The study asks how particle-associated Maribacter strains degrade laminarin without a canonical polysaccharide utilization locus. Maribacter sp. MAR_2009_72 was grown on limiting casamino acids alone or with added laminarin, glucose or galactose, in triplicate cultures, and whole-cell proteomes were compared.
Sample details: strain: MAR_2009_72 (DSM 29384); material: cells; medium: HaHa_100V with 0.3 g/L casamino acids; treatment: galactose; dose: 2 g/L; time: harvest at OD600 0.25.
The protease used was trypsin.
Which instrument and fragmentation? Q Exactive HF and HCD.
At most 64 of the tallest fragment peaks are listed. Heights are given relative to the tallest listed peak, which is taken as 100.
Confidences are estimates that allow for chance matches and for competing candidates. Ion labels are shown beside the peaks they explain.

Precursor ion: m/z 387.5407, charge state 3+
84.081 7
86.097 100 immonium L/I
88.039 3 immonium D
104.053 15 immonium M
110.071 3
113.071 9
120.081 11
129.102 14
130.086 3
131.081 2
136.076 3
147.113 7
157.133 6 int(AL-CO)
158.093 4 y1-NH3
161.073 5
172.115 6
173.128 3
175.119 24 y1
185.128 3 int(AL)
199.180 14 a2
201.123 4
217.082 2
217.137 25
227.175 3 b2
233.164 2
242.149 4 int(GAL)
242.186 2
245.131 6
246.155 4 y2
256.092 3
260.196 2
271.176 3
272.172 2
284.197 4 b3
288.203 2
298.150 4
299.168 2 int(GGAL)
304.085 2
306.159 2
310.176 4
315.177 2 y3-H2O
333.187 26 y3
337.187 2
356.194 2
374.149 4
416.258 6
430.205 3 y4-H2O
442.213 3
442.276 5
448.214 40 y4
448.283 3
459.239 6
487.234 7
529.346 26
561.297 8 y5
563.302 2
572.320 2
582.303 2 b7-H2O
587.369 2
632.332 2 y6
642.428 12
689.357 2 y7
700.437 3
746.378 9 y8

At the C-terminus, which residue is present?
Arginine, i.e. R.

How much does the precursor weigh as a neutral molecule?
Take the m/z, subtract 1.00728, multiply what remains by 3, and you get 1159.600 Da.

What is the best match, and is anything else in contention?
* IIGMGGALDSAR 99%

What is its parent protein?
Malate dehydrogenase (mdh, A0ABY0UNS4, Maribacter dokdonensis), residues 140 to 151; number of other genes with the same peptide: 2.

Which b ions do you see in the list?
b2 and b3.